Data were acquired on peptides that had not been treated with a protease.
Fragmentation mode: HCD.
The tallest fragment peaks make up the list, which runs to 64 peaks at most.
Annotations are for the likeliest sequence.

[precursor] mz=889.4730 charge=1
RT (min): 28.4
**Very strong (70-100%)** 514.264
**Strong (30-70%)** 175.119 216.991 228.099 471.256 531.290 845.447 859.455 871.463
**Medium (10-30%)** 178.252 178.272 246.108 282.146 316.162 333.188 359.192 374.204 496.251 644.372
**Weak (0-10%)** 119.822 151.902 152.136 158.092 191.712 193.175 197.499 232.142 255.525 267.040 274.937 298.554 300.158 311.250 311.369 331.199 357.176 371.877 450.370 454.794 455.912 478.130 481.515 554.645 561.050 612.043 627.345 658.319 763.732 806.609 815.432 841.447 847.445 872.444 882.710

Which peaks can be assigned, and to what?
y1 at 175.12, y2 at 232.14, y3 at 333.19, y5 at 531.29, y6 at 644.37, b3 at 246.11, b4 at 359.19, y5-NH3 at 514.26, y6-NH3 at 627.35, a4 at 331.20, precursor-H2O at 871.46, precursor-NH3 at 872.44, internal PTTG at 357.18

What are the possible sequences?
SSALPTTGR (99%)

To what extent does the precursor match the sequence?
m/z (calc) = 889.4738; error = -0.9 ppm.